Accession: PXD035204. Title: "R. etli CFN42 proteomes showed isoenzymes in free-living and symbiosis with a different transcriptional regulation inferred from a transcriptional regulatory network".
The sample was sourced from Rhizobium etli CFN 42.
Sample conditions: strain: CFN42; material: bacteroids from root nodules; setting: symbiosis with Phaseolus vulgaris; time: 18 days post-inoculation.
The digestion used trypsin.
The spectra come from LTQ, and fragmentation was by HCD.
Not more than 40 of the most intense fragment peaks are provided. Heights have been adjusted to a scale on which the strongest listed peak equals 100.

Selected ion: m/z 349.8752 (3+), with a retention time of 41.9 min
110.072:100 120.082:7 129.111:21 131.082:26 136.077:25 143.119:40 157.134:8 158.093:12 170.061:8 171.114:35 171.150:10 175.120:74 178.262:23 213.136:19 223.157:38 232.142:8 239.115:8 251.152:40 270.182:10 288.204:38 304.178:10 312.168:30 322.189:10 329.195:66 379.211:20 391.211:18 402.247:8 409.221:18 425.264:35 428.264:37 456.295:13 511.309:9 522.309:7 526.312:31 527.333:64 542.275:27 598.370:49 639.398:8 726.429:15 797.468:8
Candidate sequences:
- HLASLTHIR	99%
Monoisotopic mass: 1046.5985 Da
Precursor error: +5.0 ppm
Bond coverage: 7 of 8
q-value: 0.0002
Fragment assignments:
110.072 100 imm. H
120.082 7 none
129.111 21 none
131.082 26 none
136.077 25 none
143.119 40 none
157.134 8 none
158.093 12 y1-17
170.061 8 none
171.114 35 none
171.150 10 none
175.120 74 y1
178.262 23 none
213.136 19 y3(2+)
223.157 38 a2
232.142 8 none
239.115 8 TH internal
251.152 40 b2
270.182 10 none
288.204 38 y2
304.178 10 b3-18
312.168 30 none
322.189 10 b3
329.195 66 none
379.211 20 none
391.211 18 b4-18
402.247 8 none
409.221 18 b4
425.264 35 y3
428.264 37 none
456.295 13 none
511.309 9 none
522.309 7 b5
526.312 31 y4
527.333 64 none
542.275 27 none
598.370 49 none
639.398 8 y5
726.429 15 y6
797.468 8 y7